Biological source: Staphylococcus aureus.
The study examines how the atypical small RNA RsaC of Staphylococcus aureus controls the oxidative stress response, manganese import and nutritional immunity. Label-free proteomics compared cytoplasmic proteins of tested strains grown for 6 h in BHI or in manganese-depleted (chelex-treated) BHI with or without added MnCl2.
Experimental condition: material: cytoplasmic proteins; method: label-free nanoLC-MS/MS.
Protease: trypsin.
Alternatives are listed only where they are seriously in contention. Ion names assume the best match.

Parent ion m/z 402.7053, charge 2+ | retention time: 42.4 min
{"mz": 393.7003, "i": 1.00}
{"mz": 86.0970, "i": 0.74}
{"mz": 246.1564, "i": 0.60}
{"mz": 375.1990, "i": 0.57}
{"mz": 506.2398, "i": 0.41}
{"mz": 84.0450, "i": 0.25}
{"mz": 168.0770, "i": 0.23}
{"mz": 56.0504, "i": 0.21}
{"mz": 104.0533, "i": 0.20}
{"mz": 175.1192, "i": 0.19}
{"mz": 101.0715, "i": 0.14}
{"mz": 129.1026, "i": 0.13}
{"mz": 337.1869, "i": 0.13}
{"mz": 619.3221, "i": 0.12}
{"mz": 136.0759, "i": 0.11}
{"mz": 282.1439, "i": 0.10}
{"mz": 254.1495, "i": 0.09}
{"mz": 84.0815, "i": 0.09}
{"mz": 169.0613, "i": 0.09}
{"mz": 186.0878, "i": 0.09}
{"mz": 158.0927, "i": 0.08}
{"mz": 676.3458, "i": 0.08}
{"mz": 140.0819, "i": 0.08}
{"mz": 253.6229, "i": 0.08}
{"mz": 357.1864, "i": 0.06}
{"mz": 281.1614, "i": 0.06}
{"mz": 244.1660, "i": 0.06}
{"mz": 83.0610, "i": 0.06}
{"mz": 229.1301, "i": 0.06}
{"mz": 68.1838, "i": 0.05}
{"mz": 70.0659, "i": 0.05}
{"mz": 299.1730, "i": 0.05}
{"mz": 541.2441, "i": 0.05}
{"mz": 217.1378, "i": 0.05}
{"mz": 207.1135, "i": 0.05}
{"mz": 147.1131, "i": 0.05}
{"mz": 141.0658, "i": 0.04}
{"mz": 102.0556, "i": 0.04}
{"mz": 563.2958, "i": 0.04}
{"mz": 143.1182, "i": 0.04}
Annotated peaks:
175.1192,y1
246.1564,y2
375.1990,y3
506.2398,y4
253.6229,y4²⁺
619.3221,y5
676.3458,y6
186.0878,b2
299.1730,b3
229.1301,y2-NH3
357.1864,y3-H2O
168.0770,b2-H2O
169.0613,b2-NH3
281.1614,b3-H2O
282.1439,b3-NH3
541.2441,b5-H2O
101.0715,a1
158.0927,a2
393.7003,precursor-H2O²⁺
84.0450,immonium E-H2O
86.0970,immonium L/I
102.0556,immonium E
104.0533,immonium M
Likeliest peptide: QGLMEAR (confidence 99%)
PTMs: none | Calculated mass: 803.3960 Da | Precursor error: +0.1 ppm | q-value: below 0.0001 | Observed mass: 803.396 Da